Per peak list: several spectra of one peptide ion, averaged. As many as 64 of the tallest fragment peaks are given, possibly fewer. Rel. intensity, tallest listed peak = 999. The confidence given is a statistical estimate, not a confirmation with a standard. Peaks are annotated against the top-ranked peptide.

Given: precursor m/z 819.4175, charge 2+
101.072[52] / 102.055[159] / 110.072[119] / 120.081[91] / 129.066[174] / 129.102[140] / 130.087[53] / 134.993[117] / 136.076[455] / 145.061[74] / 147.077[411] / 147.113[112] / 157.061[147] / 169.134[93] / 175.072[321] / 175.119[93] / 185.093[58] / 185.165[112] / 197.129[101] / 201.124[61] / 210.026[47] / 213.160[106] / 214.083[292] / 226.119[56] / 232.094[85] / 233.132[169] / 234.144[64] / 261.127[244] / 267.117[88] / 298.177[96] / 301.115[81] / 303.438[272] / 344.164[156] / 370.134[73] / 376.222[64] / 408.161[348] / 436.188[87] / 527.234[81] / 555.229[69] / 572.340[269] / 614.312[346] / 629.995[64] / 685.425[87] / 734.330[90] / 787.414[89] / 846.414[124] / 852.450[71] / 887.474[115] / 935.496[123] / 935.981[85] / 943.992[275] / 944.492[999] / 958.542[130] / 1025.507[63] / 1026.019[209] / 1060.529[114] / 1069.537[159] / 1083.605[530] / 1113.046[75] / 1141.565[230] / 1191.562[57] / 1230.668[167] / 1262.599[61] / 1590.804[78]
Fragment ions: immonium Q (101.072), immonium F (120.081), y1-H2O (129.102), y1-NH3 (130.087), y1 (147.113), b2-CH4SO (197.129), a2 (233.132), y2 (234.144), b2 (261.127), b3-CH4SO (344.164), b3 (408.161), a4 (527.234), b4 (555.229), y5 (572.340), y6 (685.425), parent-CH4SO²⁺ (787.414), y8 (887.474), y10 (1083.605), y11 (1230.668)
Top hit: M(+15.99)LM(+15.99)FPVSDLPQLSK (high, 99%)
Formula: C73H120N16O22S2; Bonds covered: 8 of 13; Source protein: DNA topoisomerase 4 subunit A (parC, P0AFI2); Protein positions: 652-665

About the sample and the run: The sample originates from Escherichia coli. Precursors were fragmented using HCD.